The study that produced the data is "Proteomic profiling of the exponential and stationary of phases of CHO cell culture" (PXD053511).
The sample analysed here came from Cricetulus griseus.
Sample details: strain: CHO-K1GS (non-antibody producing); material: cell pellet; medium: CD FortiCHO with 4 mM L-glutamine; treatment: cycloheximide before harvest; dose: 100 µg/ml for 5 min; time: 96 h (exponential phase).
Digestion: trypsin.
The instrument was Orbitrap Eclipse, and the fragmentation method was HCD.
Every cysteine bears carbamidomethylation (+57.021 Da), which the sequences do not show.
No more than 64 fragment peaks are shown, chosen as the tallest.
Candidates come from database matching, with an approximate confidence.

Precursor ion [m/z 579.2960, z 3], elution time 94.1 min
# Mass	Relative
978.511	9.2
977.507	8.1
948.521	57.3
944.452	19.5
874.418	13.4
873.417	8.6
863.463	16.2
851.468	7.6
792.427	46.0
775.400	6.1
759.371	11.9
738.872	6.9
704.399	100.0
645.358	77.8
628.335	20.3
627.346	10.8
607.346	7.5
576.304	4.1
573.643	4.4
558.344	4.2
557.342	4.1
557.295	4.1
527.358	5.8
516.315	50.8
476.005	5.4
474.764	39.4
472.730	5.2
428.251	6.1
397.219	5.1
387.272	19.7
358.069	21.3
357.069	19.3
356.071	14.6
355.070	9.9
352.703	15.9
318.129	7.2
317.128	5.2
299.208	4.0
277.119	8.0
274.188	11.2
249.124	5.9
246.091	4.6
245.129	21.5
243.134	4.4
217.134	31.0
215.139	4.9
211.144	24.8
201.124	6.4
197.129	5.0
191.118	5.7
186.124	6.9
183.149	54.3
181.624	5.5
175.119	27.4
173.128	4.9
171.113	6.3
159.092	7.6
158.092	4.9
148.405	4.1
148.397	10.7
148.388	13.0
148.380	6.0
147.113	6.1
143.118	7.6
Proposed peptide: GKIEEAMNAFEELVR
Probability correct: 99%
Modified residues: none | Calculated mass: 1734.8611 Da | Error: +2.9 ppm | Cleavages seen: 13 of 14 | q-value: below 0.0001 | Measured neutral mass: 1734.866 Da | Residues the ladder does not order: G1-K2
Labelled peaks: 158.092 is y1-NH3, 175.119 is y1, 186.124 is b2, 274.188 is y2, 299.208 is b3, 317.128 is internal-AMN, 387.272 is y3, 428.251 is b4, 472.730 is b9^2, 516.315 is y4, 557.295 is b5, 627.346 is y5-H2O, 628.335 is b6, 645.358 is y5, 759.371 is b7, 775.400 is y6-NH3, 792.427 is y6, 863.463 is y7, 873.417 is b8, 944.452 is b9, 977.507 is y8, 978.511 is y8 13C